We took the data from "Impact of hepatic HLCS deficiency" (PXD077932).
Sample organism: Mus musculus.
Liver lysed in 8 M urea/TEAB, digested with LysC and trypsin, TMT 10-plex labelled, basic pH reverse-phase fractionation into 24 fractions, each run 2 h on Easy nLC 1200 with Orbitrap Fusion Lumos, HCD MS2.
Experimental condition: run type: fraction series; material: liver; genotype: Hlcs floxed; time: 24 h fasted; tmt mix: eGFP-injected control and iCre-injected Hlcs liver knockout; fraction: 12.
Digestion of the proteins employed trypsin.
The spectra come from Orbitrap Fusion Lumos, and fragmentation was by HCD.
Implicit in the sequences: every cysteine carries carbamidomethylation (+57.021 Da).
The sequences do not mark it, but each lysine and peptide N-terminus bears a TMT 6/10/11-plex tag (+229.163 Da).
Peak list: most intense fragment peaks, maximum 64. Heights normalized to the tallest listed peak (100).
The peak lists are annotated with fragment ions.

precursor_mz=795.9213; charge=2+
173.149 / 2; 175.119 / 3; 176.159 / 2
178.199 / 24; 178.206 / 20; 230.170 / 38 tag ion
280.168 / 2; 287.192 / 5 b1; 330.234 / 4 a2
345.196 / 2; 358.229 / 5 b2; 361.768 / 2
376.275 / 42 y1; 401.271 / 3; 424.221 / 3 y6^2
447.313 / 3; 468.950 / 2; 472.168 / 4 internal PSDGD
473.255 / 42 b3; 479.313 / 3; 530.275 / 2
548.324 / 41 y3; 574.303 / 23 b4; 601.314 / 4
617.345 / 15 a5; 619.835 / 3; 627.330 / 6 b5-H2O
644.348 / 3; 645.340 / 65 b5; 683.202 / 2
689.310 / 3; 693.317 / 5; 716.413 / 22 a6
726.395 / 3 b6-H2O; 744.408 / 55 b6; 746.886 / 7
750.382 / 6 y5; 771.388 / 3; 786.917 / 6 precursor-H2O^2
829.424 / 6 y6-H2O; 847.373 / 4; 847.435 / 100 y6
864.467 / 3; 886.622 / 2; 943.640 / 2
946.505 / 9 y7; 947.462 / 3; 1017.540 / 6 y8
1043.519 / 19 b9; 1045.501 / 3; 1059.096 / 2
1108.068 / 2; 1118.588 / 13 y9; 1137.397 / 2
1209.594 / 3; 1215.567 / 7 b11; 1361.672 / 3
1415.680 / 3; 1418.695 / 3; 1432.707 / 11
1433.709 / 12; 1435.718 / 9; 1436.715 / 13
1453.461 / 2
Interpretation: GADTAVPSDGDK (99%)
Mods: only the fixed ones; Chemical formula: C61[13C]8H113N15[15N]2O25; Calculated monoisotopic mass: 1589.8303 Da; Mass error: -1.4 ppm; Intensity explained: 74%; Bonds covered: 9 of 11; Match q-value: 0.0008; Taxon: Mus musculus; Measured neutral mass: 1589.828 Da; Termini: one end was not made by the enzyme; Order not fixed by the main ion series: S8-D9, G10-D11